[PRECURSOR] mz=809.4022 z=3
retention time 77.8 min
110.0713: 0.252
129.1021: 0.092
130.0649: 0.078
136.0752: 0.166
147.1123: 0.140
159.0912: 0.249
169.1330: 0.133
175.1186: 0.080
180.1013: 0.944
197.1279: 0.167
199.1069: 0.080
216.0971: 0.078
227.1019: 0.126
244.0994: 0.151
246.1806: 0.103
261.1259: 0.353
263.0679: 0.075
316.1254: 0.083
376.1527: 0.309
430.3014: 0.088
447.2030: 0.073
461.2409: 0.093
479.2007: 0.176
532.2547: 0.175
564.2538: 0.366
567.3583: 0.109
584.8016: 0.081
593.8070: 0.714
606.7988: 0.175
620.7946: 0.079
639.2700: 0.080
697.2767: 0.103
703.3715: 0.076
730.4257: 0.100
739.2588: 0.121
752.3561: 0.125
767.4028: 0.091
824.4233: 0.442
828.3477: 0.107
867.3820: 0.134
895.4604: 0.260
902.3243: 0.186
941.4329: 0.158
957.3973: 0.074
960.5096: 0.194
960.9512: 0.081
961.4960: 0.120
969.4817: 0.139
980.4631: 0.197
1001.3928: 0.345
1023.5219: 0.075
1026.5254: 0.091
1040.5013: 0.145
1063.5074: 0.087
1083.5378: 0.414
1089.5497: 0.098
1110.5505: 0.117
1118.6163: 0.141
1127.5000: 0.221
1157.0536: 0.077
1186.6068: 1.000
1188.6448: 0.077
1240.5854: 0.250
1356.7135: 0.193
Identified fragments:
mz,ion
110.0713,immonium H
129.1021,y1-H2O
136.0752,immonium Y
147.1123,y1
197.1279,b2-CH4SO
199.1069,int PE-CO
227.1019,int PE
246.1806,y2
261.1259,b2
263.0679,int M[Oxidation]D
376.1527,b3
430.3014,y4
479.2007,b8(2+)
564.2538,b10(2+)
567.3583,y5
584.8016,y10-H2O(2+)
593.8070,y10(2+)
620.7946,b11(2+)
730.4257,y6
957.3973,b8
960.5096,y8
969.4817,y17(2+)
1063.5074,b10-CH4SO
1083.5378,y19(2+)
1089.5497,y9
1127.5000,b10
1157.0536,y20(2+)
1186.6068,y10
1240.5854,b11
1356.7135,y12
First choice: LM[Oxidation]DIDSEHLGIPETEYHAIVK, 0.99
Calculated mass: 2425.1835 Da
Error: +0.5 ppm
Bond coverage: 15 of 20
Precursor neutral mass: 2425.185 Da
Order not shown by the fragments: D5-H8, T14-E15, A18-I19

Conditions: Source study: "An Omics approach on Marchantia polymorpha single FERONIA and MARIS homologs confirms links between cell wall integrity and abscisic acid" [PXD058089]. Origin (species): Marchantia polymorpha. Sample details: run type: fraction series; material: thallus with rhizoids; pooled conditions: Tak-1, Tak-2, Mpfer-1, Mpmri-1; extract: strong cation exchange fractionation; fraction: SCX fraction 8. Proteolysis was carried out with trypsin. Instrument = Q Exactive Plus; fragmentation = HCD.